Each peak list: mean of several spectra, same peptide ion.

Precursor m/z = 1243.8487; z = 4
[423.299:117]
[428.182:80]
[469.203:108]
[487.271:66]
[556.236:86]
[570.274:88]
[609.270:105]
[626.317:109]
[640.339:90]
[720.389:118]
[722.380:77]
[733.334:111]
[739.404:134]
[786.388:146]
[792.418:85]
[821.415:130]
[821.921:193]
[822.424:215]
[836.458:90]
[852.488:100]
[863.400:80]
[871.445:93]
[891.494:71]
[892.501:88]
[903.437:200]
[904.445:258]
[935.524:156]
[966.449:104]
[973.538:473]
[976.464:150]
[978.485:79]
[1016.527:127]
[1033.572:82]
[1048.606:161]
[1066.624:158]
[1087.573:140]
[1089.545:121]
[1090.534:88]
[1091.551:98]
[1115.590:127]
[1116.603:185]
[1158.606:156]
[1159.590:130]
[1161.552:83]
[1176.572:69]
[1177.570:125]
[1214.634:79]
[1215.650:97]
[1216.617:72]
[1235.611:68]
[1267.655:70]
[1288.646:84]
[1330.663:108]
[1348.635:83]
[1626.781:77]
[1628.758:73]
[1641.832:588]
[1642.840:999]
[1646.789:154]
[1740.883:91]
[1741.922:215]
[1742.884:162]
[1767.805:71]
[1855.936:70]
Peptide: LVGQNQVITIPEGNTQPLEYFAAEYQMGLSN[+0.9840]M[+15.9949]MEANPGVDTFLPK
How sure: 0.25
Not ruled out: LVGQNQVITIPEGNTQPLEYFAAEYQMGLSN[+0.9840]MM[+15.9949]EANPGVDTFLPK (prob. 0.20); LVGQNQVITIPEGNTQPLEYFAAEYQMGLSNM[+15.9949]MEAN[+0.9840]PGVDTFLPK (prob. 0.05)
The site of the modification is ambiguous.
What each peak is, taking the likeliest candidate: 428.18 (int GQNQ), 487.27 (y9++), 640.34 (b6), 720.39 (y6), 722.38 (b7-NH3), 739.40 (b7), 852.49 (b8), 935.52 (b9-H2O), 973.54 (y9), 1048.61 (b10-H2O), 1066.62 (b10), 1087.57 (y10), 1158.61 (y11), 1159.59 (y11 M+1), 1767.81 (y16)

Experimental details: The sample comes from Escherichia coli. Fragmentation mode: HCD.